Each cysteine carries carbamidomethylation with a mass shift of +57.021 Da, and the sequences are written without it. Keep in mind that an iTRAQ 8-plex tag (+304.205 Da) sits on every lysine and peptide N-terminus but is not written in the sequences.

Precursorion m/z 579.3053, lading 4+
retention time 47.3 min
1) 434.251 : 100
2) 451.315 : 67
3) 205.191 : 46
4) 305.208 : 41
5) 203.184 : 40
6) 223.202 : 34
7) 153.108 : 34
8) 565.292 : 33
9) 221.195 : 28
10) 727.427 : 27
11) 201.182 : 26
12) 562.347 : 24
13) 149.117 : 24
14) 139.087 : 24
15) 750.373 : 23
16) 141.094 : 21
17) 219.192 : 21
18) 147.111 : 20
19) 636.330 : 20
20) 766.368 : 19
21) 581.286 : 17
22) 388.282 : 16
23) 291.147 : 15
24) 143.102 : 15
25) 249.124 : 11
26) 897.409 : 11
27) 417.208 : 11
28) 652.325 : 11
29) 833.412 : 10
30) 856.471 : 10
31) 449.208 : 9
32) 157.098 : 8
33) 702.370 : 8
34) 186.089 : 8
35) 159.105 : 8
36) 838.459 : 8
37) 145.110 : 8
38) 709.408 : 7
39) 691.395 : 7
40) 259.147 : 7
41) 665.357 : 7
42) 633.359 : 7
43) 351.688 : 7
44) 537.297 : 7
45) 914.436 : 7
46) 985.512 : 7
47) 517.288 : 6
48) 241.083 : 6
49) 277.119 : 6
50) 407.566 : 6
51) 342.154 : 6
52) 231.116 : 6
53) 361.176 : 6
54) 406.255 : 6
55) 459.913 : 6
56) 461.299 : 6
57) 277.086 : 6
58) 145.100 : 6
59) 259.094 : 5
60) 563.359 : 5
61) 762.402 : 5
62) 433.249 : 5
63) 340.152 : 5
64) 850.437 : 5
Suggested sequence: EMANM[+15.9949]KEEFEK
Certainty: tentative, 55%
Runners-up: EM[+15.9949]ANMKEEFEK, tentative, 40%
The fragments leave the site open.
Explained peaks (first sequence): a1 406.26; b1 434.25; y1 451.32; a2 537.30; y2-H2O 562.35; b2 565.29; b3 636.33; b6²⁺ 665.36; y6²⁺ 709.41; y3 727.43; b4 750.37; b5-CH4SO 833.41; y4-H2O 838.46; y4 856.47; b5 897.41; y5 985.51

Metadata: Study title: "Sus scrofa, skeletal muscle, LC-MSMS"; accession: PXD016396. Species sampled: Sus scrofa domesticus. Recorded for this sample: run type: fraction series; strain: Duroc x Landrace x Large White crossbred; material: longissimus dorsi skeletal muscle; multiplexed diets: control (1.31% lysine), lysine deficiency (0.83% lysine), lysine rescue, pooled reference; fraction: 8. Digested with trypsin. Fragmentation: HCD; instrument: Orbitrap Fusion.